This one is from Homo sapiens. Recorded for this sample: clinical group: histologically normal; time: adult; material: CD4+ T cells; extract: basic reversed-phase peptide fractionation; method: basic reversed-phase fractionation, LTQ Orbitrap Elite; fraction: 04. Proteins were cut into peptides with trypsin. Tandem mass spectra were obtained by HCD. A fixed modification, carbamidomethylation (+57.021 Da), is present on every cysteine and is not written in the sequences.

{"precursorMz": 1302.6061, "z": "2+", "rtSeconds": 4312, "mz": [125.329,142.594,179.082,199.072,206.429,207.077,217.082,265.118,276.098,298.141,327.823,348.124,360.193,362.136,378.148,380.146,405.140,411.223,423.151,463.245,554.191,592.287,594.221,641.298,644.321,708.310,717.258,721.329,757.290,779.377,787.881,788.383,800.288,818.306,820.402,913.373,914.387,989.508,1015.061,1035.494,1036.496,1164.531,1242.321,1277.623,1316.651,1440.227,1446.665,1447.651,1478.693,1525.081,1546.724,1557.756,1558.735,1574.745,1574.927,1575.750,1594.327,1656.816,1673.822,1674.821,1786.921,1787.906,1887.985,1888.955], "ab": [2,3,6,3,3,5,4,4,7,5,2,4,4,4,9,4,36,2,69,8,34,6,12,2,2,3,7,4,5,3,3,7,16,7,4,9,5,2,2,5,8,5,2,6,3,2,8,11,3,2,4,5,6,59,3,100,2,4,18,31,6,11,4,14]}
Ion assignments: y3 +CRK (463.25) | y4 +E (592.29) | y5 +E (721.33) | y6 +V (820.40) | y8 +SQ (1035.49) | y9 +E (1164.53) | y10 +I (1277.62) | y13 +PAE (1574.75) | y13^2+ (787.88) | y14 +V (1673.82) | y15 +I (1786.92) | b1 +(+43.01)-Y (207.08) | b3 +SE (423.15) | b4 +M (554.19) | b5 +Y (717.26) | b6 +T (818.31) | y13-NH3^2+ (779.38) | y14-NH3 (1656.82) | b2-H2O (276.10) | b3-H2O (405.14) | b6-H2O (800.29) | b7-H2O (913.37) | a1 (179.08) | internal SE-H2O (199.07) | internal SE (217.08) | internal YT (265.12) | internal PAE (298.14) | internal SEM (348.12) | internal PAEI (411.22) | y13 isotope (1575.75) | y14 isotope (1674.82)
Candidate peptides:
- (+43.01)-YSEMYTIVPAEIESQVEECRK (very strong, 99%)
PTMs: carbamylation on the N-terminus
Molecular formula: C111H174N28O40S2
Calculated mass: 2603.1884 Da
Precursor mass error: +3.6 ppm
Intensity explained: 75%
Cleavages seen: 14 of 20
Protein: Nesprin-2 (SYNE2, Q8WXH0)
Residues whose order the peaks leave open: S2-E3, P9-E11, S14-Q15, C19-K21